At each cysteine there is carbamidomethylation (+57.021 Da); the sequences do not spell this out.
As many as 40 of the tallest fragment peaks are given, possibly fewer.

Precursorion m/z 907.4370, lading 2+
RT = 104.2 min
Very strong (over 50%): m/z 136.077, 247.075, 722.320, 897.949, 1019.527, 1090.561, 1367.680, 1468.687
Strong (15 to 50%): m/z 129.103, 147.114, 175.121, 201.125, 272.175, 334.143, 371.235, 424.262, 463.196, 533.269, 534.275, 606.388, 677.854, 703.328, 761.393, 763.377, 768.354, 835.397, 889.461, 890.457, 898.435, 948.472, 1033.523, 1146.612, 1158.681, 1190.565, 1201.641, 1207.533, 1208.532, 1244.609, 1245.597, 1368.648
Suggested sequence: DMVTGGYAALINLCCR (firm, 99%)
Modifications: only the fixed ones; Elemental formula: C75H124N22O24S3; Precursor mass error: +15.1 ppm; Share of listed intensity explained: 36%; Bond coverage: 9 of 15; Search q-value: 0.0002; Protein match: Leucine-rich PPR motif-containing protein, mitochondrial (LRPPRC, P42704); Specificity: one end was not made by the enzyme
Peak labels:
m/z 136.08: Y immonium
m/z 175.12: y1
m/z 247.08: b2
m/z 722.32: y5
m/z 835.40: y6
m/z 898.44: parent-H2O^2
m/z 948.47: y7
m/z 1019.53: y8
m/z 1090.56: y9
m/z 1367.68: y12
m/z 1468.69: y13

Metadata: The material is from Homo sapiens. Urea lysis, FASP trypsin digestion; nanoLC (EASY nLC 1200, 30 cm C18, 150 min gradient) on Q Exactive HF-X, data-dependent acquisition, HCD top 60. Conditions of this sample: strain: HK-2; material: cells. The enzyme used for digestion was trypsin. Fragmentation | HCD.